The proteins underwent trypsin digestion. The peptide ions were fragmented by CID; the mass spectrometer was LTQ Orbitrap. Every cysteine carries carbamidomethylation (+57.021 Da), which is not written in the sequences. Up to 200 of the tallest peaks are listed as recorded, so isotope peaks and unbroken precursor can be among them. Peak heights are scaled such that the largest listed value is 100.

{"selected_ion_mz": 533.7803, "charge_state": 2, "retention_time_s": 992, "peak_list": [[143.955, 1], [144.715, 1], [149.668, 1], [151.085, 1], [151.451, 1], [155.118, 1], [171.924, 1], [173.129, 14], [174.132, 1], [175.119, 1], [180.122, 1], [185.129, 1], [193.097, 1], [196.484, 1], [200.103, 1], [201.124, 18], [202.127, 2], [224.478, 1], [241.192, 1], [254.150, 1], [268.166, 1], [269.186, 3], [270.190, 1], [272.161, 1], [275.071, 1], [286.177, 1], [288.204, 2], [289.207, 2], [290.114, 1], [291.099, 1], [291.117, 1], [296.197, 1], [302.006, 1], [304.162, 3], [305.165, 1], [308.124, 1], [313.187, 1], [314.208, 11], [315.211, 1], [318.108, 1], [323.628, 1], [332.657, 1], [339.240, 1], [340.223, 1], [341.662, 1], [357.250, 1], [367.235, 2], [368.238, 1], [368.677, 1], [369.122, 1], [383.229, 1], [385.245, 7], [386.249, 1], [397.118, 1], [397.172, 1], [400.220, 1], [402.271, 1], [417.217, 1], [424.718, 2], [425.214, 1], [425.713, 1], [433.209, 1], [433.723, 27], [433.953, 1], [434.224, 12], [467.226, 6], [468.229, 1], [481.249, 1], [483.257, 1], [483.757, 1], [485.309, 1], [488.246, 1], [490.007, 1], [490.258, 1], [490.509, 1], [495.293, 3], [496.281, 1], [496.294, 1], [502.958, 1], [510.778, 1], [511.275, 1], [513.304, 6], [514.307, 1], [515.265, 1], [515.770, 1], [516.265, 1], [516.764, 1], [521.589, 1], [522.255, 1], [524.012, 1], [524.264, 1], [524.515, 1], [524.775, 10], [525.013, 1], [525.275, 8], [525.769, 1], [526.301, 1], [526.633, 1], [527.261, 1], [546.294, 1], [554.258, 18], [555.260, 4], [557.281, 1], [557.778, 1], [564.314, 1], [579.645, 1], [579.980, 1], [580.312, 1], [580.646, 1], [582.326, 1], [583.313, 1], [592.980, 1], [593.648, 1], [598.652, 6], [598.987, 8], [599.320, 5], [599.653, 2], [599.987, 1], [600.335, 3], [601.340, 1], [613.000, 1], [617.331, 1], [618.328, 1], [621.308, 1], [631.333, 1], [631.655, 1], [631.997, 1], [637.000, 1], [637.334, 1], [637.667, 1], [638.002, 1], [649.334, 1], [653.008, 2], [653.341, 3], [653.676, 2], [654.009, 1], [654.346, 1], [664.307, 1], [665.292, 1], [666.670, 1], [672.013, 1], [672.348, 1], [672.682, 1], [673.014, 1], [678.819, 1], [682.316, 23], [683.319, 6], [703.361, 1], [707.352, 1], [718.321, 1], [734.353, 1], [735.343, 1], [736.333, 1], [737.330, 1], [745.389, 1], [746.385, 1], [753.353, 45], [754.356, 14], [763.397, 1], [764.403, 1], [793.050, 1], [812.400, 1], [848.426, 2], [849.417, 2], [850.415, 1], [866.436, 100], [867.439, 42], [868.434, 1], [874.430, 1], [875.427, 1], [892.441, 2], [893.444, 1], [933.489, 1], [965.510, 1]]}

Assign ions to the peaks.
y1 +R = 175.119; y2 +E = 304.162; y3 +Y = 467.226; y4 +S = 554.258; y5 +Q = 682.316; y5 2+ = 341.662; y6 +A = 753.353; y7 +I = 866.436; y7 2+ = 433.723; y8 +V = 965.510; y8 2+ = 483.257; b2 +TV = 201.124; b3 +I = 314.208; b4 +A = 385.245; b5 +Q = 513.304; b6 +S = 600.335; b7 +Y = 763.397; b8 +E = 892.441; y5-H2O = 664.307; y5-NH3 = 665.292; y5-H2O 2+ = 332.657; y6-H2O = 735.343; y6-NH3 = 736.333; y7-H2O = 848.426; y7-NH3 = 849.417; y7-H2O 2+ = 424.718; y7-NH3 2+ = 425.214; b3-H2O = 296.197; b4-H2O = 367.235; b5-H2O = 495.293; b5-NH3 = 496.281; b6-H2O = 582.326; b6-NH3 = 583.313; b7-H2O = 745.389; b8-H2O = 874.430; a2 = 173.129; a4 = 357.250; a5 = 485.309; precursor-H2O 2+ = 524.775; internal IA = 185.129; internal AQ = 200.103; internal IAQ = 313.187; internal IAQS = 400.220; a2 isotope = 174.132; b2 isotope = 202.127; y2 isotope = 305.165; b3 isotope = 315.211; b4-H2O isotope = 368.238; b4 isotope = 386.249; y7-NH3 2+ isotope = 425.713; y7 2+ isotope = 434.224; y3 isotope = 468.229; y8 2+ isotope = 483.757; b5-H2O isotope = 496.294; b5 isotope = 514.307; precursor-H2O 2+ isotope = 525.275; y4 isotope = 555.260; b6 isotope = 601.340; y5 isotope = 683.319; y6-NH3 isotope = 737.330; y6 isotope = 754.356; b7 isotope = 764.403; y7-NH3 isotope = 850.415; y7 isotope = 867.439; b8-H2O isotope = 875.427; b8 isotope = 893.444

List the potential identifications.
TVIAQSYER
Certainty: very strong
Competing matches: none close

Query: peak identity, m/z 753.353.
What appears at m/z 753.353 is y6, namely the last 6 residues (AQSYER), charge 1+.